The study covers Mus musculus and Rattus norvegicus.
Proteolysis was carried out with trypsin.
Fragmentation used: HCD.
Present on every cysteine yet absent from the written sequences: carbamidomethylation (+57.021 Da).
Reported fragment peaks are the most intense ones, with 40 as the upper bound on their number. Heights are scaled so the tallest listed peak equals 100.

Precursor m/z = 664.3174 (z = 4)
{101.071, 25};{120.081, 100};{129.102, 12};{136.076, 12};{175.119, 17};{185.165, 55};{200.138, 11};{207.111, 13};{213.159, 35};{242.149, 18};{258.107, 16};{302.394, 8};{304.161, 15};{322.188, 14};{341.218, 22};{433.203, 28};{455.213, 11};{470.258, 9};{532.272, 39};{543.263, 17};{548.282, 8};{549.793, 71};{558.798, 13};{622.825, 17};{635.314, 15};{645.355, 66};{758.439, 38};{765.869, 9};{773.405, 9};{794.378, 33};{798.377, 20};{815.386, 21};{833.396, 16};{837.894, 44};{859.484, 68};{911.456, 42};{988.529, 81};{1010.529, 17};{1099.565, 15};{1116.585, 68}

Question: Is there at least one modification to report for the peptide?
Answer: No reportable modification.

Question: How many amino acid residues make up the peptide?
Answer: Length: 24 residues.

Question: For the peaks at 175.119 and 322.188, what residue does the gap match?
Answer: Taking the difference yields 147.069, in agreement with phenylalanine (F), residue mass 147.068.

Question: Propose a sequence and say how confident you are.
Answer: KNVTESSSFSGGDNPHVLYSPEFR
How sure: near certain, 99%
Other possibilities: none in contention

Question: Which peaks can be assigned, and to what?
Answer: 120.08 = immonium F, 136.08 = immonium Y, 175.12 = y1, 322.19 = y2, 548.28 = y4, 622.83 = y10^2, 635.31 = y5, 765.87 = y13^2, 794.38 = y14^2, 798.38 = y6, 815.39 = b8-18, 833.40 = b8, 837.89 = y15^2, 911.46 = y7, 1010.53 = y8
Likely interfering peptide: VLQETILVEER (2+, m/z 664.88): 213.16 = b2, 304.16 = y2, 341.22 = b3, 433.20 = y3, 470.26 = b4, 532.27 = y4, 645.36 = y5, 758.44 = y6, 859.48 = y7, 988.53 = y8, 1116.59 = y9